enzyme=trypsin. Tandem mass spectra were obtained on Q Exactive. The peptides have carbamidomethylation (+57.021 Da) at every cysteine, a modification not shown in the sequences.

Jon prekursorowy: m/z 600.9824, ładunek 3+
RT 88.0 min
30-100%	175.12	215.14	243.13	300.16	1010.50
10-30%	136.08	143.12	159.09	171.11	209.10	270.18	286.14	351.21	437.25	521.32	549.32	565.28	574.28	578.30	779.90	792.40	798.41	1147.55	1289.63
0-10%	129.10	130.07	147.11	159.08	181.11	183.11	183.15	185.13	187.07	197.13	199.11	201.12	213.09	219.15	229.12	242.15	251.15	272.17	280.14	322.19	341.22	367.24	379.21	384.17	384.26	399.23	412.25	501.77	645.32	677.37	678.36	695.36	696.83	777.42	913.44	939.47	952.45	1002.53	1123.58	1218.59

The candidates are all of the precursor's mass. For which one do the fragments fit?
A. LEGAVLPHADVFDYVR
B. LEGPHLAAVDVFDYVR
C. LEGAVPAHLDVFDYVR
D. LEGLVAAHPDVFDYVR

D

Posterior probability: 99%
What each peak is:
136.08  imm Y
143.12  internal GL-CO
171.11  internal GL
175.12  y(1)+
181.11  internal AH-CO
187.07  internal EG
209.10  internal AH
213.09  internal PD
215.14  a(2)+
242.15  internal VAA
243.13  b(2)+
270.18  internal GLV
280.14  internal AAH
300.16  b(3)+
341.22  internal GLVA
379.21  internal VAAH
399.23  internal EGLV
437.25  y(3)+
565.28  y(9)-H2O++
574.28  y(9)++
645.32  y(11)++
779.90  y(14)++
798.41  y(6)+
913.44  y(7)+
1010.50  y(8)+
1147.55  y(9)+
1218.59  y(10)+
1289.63  y(11)+